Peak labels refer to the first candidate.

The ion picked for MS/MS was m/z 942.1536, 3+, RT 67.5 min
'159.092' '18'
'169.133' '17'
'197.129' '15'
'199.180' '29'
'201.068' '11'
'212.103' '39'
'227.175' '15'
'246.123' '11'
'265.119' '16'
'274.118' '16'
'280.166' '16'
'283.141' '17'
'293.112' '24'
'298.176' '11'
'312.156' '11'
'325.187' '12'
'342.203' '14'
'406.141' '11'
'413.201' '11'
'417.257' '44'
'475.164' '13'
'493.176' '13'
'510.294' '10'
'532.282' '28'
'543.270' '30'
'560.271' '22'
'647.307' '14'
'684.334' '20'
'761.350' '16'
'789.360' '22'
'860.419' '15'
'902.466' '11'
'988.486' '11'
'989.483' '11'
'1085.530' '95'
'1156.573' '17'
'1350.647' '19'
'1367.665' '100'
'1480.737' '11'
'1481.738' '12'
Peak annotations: 169.13 -> internal-PV-CO, 197.13 -> internal-PV, 199.18 -> a2, 212.10 -> internal-PN, 227.18 -> b2, 280.17 -> internal-PVT-H2O, 283.14 -> internal-PNA, 298.18 -> internal-PVT, 312.16 -> internal-DPV, 325.19 -> internal-LPN, 342.20 -> b3, 413.20 -> internal-DPVT, 417.26 -> y4, 532.28 -> y5, 543.27 -> y11++, 560.27 -> internal-PVTFD, 647.31 -> y6, 684.33 -> y14++, 761.35 -> y7, 860.42 -> y8, 988.49 -> y10, 989.48 -> y10 isotope, 1085.53 -> y11, 1156.57 -> y12, 1350.65 -> y14-NH3, 1367.67 -> y14, 1480.74 -> y15, 1481.74 -> y15 isotope
Sequence: ILDPVTFDTLQTLPNAPGAVNDDKGGR (confidence 90%)
Modified residues: none; Chemical formula: C123H198N34O42; Bond coverage: 12 of 26; Source protein: Fungistatic metabolite (MMYC01_207431, A0A175VW48); Taxon: Madurella mycetomatis; Precursor neutral mass: 2823.439 Da; Order not fixed by the main ion series: P4-T12, P14-N15, G18-A19, K24-R27

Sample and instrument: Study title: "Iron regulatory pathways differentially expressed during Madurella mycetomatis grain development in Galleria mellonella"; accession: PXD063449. Taxon: Madurella mycetomatis. Mycelia grown 7 days in iron-deplete medium, ground in liquid nitrogen, SDS lysis, FASP tryptic digest; 250 ng peptides on Dionex RSLCnano with Q Exactive, 2 h 13 min gradient, Top15 DDA; Proteome Discoverer search. The sample: strain: MM55; material: mycelia; treatment: iron limitation; time: 7 days; medium: iron-deplete yeast nitrogen base with glucose and glutamine, pH 6.5; extract: SDS lysate, FASP tryptic digest. The digesting enzyme was trypsin. Fragmentation: HCD; instrument: Q Exactive.